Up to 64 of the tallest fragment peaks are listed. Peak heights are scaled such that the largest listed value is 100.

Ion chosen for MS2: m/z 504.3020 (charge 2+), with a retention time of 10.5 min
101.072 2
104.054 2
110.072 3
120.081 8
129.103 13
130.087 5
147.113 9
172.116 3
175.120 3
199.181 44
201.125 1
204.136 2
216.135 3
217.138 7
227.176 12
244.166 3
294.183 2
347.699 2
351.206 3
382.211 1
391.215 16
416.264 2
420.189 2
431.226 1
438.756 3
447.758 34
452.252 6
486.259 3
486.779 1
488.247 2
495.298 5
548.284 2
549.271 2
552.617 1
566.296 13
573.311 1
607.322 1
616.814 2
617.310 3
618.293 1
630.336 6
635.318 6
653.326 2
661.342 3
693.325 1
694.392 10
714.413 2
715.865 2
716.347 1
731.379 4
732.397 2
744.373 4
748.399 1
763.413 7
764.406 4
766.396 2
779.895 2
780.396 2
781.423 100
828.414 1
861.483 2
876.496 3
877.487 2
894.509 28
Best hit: ILSKNTGFK - firm, 99%
Mods: none | Elemental formula: C46H78N12O13 | Calculated monoisotopic mass: 1006.5811 Da | Explained intensity: 80% | Cleavages seen: 8 of 8 | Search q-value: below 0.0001 | Species: Nitratidesulfovibrio vulgaris | Observed mass: 1006.589 Da | Residues whose order the peaks leave open: none
Annotated peaks:
immonium F	120.081
y_1-H2O	129.103
y_1-NH3	130.087
y_1	147.113
a_2	199.181
internal LS	201.125
internal SK	216.135
b_2	227.176
y_2	294.183
y_6^2	347.699
y_3	351.206
y_7-H2O^2	382.211
y_7^2	391.215
internal NTGF	420.189
internal SKNT	431.226
y_8-H2O^2	438.756
y_8^2	447.758
y_4	452.252
precursor-H2O^2	495.298
y_5-H2O	548.284
y_5-NH3	549.271
y_5	566.296
y_6	694.392
b_7	714.413
y_7-H2O	763.413
y_7	781.423
b_8	861.483
y_8-H2O	876.496
y_8-NH3	877.487
y_8	894.509

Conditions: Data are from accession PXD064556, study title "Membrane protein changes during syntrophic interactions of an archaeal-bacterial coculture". The study covers Nitratidesulfovibrio vulgaris str. Hildenborough and Methanococcus maripaludis S2. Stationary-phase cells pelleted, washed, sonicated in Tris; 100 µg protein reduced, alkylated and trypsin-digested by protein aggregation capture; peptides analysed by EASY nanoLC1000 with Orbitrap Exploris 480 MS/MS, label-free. Conditions of this sample: material: whole cells; medium: CCMA medium, anaerobic, 37 °C; time: stationary phase. Protein digestion was performed with trypsin. The measurements used Orbitrap Exploris 480 as the mass spectrometer and HCD for fragmentation.